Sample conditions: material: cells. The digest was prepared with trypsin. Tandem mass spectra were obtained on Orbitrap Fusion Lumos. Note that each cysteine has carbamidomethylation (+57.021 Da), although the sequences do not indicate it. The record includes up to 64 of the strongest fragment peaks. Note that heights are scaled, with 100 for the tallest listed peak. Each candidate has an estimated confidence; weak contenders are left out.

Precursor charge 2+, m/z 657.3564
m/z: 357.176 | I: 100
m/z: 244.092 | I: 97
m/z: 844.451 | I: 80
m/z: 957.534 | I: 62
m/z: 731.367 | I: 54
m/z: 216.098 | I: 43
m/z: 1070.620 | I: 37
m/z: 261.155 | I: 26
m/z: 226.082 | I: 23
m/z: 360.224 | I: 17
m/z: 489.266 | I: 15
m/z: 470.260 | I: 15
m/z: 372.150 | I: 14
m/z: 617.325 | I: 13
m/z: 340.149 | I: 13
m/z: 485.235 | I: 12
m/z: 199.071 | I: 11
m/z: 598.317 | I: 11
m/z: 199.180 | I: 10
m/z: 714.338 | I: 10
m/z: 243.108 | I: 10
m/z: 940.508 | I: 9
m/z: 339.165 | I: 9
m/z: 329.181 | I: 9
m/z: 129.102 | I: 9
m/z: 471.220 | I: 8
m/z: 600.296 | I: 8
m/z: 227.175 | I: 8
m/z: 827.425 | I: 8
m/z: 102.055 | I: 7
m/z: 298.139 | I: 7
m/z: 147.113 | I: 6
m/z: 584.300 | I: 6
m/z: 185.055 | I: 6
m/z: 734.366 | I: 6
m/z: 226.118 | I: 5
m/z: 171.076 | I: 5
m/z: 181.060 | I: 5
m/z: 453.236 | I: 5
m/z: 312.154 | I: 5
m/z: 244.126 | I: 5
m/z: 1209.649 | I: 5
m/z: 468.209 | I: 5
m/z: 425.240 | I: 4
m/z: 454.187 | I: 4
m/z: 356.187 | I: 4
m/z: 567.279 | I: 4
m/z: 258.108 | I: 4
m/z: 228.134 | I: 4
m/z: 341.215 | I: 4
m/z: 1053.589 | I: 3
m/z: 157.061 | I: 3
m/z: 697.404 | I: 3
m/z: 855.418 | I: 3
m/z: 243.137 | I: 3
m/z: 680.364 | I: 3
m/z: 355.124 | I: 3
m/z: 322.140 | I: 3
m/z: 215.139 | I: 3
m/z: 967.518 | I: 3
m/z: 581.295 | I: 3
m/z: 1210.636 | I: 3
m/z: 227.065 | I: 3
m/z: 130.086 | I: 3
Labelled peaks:
147.113: y1 +K
261.155: y2 +N
360.224: y3 +V
489.266: y4 +E
617.325: y5 +Q
731.367: y6 +N
844.451: y7 +L
957.534: y8 +L
1070.620: y9 +L
244.092: b2 +NE
357.176: b3 +L
470.260: b4 +L
129.102: y1-H2O
130.086: y1-NH3
244.126: y2-NH3
600.296: y5-NH3
714.338: y6-NH3
827.425: y7-NH3
940.508: y8-NH3
1053.589: y9-NH3
226.082: b2-H2O
227.065: b2-NH3
339.165: b3-H2O
340.149: b3-NH3
453.236: b4-NH3
680.364: b6-NH3
216.098: a2
329.181: a3
199.180: internal LL-CO
227.175: internal LL
228.134: internal LN
243.108: internal NQ
258.108: internal QE
341.215: internal LLN
372.150: internal NQE
471.220: internal NQEV
485.235: internal LNQE
102.055: Imm-E
Sequences that fit:
1. NELLLNQEVNK [0.99]
Elemental formula: C56H96N16O20
Calculated monoisotopic mass: 1312.6987 Da
Precursor mass error: -0.3 ppm
Share of listed intensity explained: 86%
Cleavages seen: 9 of 10
Measured neutral mass: 1312.698 Da
Residues the ladder does not order: N1-E2